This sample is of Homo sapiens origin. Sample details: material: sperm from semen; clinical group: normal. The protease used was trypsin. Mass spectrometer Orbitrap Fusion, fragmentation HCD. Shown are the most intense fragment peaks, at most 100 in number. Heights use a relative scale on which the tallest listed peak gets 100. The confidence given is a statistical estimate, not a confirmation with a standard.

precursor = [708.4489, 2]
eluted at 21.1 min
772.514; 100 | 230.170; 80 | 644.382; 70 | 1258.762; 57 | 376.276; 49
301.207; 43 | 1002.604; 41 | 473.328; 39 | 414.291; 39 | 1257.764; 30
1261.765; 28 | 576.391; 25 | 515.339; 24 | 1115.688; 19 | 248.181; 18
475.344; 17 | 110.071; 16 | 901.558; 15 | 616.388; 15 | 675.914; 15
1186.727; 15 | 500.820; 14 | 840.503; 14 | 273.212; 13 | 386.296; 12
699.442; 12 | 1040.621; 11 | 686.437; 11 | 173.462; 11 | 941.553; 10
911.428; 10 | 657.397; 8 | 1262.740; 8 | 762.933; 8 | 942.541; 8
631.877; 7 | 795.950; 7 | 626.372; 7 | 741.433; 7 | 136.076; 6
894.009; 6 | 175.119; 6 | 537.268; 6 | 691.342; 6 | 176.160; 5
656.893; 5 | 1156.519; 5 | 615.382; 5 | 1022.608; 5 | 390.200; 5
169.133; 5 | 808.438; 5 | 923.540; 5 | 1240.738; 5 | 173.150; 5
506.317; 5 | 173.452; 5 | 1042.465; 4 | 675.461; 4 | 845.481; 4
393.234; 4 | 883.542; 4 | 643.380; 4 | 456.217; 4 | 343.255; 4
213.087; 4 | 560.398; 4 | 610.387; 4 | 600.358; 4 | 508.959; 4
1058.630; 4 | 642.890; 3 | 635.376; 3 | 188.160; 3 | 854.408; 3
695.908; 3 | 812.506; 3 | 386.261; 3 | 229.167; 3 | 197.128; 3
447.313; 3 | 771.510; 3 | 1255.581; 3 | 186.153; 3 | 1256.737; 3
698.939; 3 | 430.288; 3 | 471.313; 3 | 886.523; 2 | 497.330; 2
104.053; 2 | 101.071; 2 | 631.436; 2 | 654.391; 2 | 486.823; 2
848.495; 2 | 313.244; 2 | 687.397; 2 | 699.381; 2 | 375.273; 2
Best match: [TMT6plex]-AITEPVTVK[TMT6plex]
Confidence in the match: 99%
Modified residues: a TMT 6/10/11-plex tag on the N-terminus and a TMT 6/10/11-plex tag on K9
Error: +2.2 ppm
Intensity explained: 56%
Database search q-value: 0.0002
Taxon: Homo sapiens
Order not fixed by the main ion series: none
Interpreted peaks: y(1) 376.276 | y(2) 475.344 | y(3) 576.391 | y(4) 675.461 | y(5) 772.514 | y(6) 901.558 | y(7) 1002.604 | y(8) 1115.688 | b(1) 301.207 | b(2) 414.291 | b(3) 515.339 | b(4) 644.382 | b(5) 741.433 | b(6) 840.503 | b(7) 941.553 | b(8) 1040.621 | y(6)-H2O 883.542 | b(3)-H2O 497.330 | b(4)-H2O 626.372 | b(7)-H2O 923.540 | b(8)-H2O 1022.608 | a(1) 273.212 | a(2) 386.296 | a(4) 616.388 | a(6) 812.506 | parent-H2O 2+ 699.442 | int(PV-CO) 169.133 | int(PV) 197.128 | tag ion 230.170